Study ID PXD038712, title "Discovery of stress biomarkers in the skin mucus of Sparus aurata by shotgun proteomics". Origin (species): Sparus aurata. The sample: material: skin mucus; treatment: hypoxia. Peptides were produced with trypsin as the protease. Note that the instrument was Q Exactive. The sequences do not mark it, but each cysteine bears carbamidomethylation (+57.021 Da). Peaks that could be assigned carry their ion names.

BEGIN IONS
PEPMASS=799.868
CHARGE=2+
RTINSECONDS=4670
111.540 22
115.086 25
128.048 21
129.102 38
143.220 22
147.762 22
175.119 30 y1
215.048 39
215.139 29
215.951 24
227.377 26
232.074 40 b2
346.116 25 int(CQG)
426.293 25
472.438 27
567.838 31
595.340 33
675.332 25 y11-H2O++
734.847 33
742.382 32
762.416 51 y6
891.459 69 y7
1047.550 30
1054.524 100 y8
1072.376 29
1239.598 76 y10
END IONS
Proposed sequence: ACQGQYETMELLR
Match probability: 0.99
Competing matches: none
Modifications: only the fixed ones | Calculated monoisotopic mass: 1597.7229 Da | Intensity explained: 45% | Protein match: TBC1 domain family member 10A (TBC1D10A, A0A671UP66) | Location: 314-326 | Measured neutral mass: 1597.721 Da | Order not fixed by the main ion series: A1-C2, G4-Q5, T8-L12